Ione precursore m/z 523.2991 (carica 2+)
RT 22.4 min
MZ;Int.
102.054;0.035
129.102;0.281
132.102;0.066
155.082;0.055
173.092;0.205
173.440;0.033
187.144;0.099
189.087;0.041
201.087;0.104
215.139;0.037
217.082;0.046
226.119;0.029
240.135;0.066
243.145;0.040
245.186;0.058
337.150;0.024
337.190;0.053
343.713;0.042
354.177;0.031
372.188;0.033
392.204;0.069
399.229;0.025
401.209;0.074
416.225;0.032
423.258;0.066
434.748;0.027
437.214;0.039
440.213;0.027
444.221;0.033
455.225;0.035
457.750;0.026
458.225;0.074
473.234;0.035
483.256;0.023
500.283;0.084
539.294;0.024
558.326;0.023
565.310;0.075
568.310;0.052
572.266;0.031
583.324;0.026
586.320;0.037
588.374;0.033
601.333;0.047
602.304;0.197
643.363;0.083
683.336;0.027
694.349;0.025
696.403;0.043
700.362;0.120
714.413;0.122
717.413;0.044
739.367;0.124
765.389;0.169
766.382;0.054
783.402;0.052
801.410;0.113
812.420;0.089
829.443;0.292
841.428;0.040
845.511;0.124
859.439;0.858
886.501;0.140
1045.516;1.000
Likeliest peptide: AEKENKTII
Conf.: confident
Other candidates: none found
Modifications: none
Formula: C45H80N12O16
Calculated mass: 1044.5815 Da
Error: +2.0 ppm
Explained intensity: 25%
Species: Homo sapiens
Measured neutral mass: 1044.584 Da
Labelled peaks: 132.102 is y1, 245.186 is y2, 588.374 is y5, 717.413 is y6, 845.511 is y7, 423.258 is y7++, 201.087 is b2, 458.225 is b4, 572.266 is b5, 700.362 is b6, 801.410 is b7, 401.209 is b7++, 457.750 is b8++, 440.213 is b4-H2O, 683.336 is b6-NH3, 783.402 is b7-H2O, 392.204 is b7-H2O++, 173.092 is a2, 354.177 is internal KEN-H2O, 372.188 is internal KEN, 473.234 is internal ENKT, 500.283 is internal KENK, 102.054 is imm E

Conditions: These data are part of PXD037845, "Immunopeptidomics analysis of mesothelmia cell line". This sample is of Homo sapiens origin. No enzymatic digestion preceded the measurement of these peptides. Note that the instrument was Orbitrap Fusion.